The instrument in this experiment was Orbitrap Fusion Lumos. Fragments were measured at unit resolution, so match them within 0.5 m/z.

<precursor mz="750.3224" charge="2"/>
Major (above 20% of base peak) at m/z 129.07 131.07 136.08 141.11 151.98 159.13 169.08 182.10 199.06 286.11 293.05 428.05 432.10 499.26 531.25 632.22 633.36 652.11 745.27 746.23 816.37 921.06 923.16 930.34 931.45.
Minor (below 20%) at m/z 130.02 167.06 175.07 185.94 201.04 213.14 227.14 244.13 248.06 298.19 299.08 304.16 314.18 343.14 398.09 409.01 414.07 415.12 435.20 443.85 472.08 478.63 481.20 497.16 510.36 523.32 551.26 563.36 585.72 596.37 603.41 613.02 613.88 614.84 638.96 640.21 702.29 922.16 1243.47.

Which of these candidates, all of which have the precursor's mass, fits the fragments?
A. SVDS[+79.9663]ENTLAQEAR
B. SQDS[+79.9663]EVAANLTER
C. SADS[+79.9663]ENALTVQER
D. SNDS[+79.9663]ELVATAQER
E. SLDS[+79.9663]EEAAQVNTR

The answer is C, SADS[+79.9663]ENALTVQER.

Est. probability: 95%
Peak identities: y1 +R 175.07, y2 +E 304.16, y3 +Q 432.10, y4 +V 531.25, y5 +T 632.22, y6 +L 745.27, y7 +A 816.37, y8 +N 930.34, b2 +SA 159.13, y3-18 414.07, y11-98 1243.47, b4-98 343.14, b5-98 472.08, a2 131.07, y5 iso1 633.36, y6 iso1 746.23, y8 iso1 931.45